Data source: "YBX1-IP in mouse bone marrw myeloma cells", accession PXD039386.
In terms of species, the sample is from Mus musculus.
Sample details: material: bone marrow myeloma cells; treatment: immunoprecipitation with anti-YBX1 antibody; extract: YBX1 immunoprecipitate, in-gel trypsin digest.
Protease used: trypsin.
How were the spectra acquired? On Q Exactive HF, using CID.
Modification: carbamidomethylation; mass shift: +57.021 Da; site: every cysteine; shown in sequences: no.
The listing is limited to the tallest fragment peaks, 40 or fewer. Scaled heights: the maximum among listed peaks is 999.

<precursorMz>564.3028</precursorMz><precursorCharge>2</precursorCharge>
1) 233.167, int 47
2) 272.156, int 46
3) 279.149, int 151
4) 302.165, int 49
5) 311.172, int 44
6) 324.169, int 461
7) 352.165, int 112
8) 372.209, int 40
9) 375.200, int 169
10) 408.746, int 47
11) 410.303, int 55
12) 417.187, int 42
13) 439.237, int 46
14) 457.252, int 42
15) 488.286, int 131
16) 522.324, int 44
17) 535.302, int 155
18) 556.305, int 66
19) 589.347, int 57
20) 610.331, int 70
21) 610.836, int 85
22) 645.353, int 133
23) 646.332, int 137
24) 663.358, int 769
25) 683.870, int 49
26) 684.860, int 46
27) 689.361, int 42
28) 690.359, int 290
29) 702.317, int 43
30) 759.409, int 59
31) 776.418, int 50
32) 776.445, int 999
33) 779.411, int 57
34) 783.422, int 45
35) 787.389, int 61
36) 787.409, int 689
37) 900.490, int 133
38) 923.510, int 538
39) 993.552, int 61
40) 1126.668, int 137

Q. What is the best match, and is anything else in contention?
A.
#1 SGVPPPQIFW, 95%

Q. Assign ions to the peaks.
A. y_2 352.165; b_7-17 646.332; b_7 663.358; y_5 690.359; b_8-17 759.409; b_8 776.418; y_6 787.409; b_9 923.510

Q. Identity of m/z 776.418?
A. The ion b_8 accounts for m/z 776.418: the first 8 residues (SGVPPPQI), charge 1+.